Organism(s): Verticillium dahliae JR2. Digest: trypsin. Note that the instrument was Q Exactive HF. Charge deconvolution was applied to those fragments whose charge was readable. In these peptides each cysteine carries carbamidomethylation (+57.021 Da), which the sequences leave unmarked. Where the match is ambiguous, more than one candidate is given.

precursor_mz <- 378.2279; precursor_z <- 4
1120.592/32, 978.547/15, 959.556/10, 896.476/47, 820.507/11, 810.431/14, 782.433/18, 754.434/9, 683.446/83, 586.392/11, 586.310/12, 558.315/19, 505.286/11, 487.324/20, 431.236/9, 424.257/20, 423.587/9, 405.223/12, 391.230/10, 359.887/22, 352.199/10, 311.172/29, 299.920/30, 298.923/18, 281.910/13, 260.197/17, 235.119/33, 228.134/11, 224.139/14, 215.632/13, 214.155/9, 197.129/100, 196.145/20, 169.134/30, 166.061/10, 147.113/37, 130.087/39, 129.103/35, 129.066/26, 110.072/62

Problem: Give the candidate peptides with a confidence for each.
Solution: QIPHTLHPVNLLK, confident

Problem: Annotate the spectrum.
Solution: 110.072 imm H | 129.103 y1-H2O | 130.087 y1-NH3 | 147.113 y1 | 169.134 int(PV-CO) | 197.129 int(PV) | 214.155 a2 | 224.139 b2-H2O | 228.134 int(NL) | 235.119 int(PH) | 260.197 y2 | 311.172 int(PVN) | 352.199 int(HTL) | 405.223 b7-H2O^2+ | 423.587 y11^3+ | 424.257 int(PVNL) | 487.324 y4 | 586.310 int(PHTLH) | 586.392 y5 | 683.446 y6 | 810.431 b7-NH3 | 820.507 y7 | 1120.592 b10-NH3

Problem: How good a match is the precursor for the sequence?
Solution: The deviation from the calculated m/z of 378.2280 is -0.2 ppm.